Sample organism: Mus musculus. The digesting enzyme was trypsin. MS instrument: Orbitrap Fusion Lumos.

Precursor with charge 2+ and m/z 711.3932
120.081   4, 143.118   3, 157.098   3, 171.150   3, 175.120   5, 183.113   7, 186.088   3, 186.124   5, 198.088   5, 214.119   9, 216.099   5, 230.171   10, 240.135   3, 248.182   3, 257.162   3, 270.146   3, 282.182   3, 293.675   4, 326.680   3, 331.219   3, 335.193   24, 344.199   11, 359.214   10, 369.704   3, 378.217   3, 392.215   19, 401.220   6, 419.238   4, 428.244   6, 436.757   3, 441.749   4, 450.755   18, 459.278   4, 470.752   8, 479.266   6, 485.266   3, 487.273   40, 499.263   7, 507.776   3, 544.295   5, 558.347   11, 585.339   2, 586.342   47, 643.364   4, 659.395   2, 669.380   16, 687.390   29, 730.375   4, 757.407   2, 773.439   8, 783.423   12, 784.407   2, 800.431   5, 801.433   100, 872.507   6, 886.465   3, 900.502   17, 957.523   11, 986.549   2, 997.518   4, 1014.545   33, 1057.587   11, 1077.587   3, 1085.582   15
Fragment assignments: y1 +R = 175.12; y9 = 1077.59; b3 +(+229.16)-DAQ = 544.30; b4 +W = 730.38; b6 +VG = 886.47; immonium F = 120.08; tag ion = 230.17
Interpretation: (+229.16)-DAQWVGFITR (75%); else none of these (25%)
Observed mass: 1420.772 Da